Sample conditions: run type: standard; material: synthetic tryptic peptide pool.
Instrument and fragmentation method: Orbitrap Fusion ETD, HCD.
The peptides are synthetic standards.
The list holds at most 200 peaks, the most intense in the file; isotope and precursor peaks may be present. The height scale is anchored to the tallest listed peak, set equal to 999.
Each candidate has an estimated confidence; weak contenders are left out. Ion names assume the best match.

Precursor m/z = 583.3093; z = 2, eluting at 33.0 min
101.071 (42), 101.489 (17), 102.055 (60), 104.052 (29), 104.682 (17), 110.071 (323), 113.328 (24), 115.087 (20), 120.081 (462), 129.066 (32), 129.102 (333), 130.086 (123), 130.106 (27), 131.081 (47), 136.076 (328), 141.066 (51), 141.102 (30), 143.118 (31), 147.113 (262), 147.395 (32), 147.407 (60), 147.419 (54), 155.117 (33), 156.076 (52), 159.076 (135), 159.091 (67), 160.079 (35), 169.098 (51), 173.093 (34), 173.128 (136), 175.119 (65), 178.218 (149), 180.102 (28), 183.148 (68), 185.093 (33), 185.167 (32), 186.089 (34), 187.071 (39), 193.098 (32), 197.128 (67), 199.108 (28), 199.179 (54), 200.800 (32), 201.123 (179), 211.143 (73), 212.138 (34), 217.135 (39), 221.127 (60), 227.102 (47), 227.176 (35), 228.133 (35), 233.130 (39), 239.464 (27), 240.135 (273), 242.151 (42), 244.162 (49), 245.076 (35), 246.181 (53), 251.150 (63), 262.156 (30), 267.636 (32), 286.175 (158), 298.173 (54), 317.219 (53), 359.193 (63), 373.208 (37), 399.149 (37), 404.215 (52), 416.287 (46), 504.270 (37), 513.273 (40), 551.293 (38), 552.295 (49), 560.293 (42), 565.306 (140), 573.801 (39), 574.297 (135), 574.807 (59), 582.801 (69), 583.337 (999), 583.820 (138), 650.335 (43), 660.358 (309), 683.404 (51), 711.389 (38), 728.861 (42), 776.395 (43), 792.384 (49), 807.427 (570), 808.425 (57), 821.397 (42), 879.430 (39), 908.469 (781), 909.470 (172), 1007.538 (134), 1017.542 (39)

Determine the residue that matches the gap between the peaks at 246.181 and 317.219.
Taking the difference yields 71.038, in agreement with alanine (A), residue mass 71.037.

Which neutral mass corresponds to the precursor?
The m/z less the proton mass (1.00728), all multiplied by 2, is 1164.604 Da.

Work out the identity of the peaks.
147.113 = y1 +K | 246.181 = y2 +V | 317.219 = y3 +A | 416.287 = y4 +V | 660.358 = y6 +ED | 807.427 = y7 +F | 404.215 = y7²⁺ | 908.469 = y8 +T | 1007.538 = y9 +V | 504.270 = y9²⁺ | 159.076 = b2 +GT | 359.193 = b4 +VT | 129.102 = y1-H2O | 130.086 = y1-NH3 | 141.066 = b2-H2O | 240.135 = b3-H2O | 131.081 = a2 | 574.297 = precursor-H2O²⁺ | 173.128 = int(TV-CO) | 201.123 = int(TV) | 245.076 = int(ED) | 102.055 = immonium E | 120.081 = immonium F | 130.106 = y1-H2O M+1 | 160.079 = b2 M+1 | 574.807 = precursor-H2O²⁺ M+1 | 808.425 = y7 M+1 | 909.470 = y8 M+1

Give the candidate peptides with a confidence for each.
GTVTFEDVAVK 99%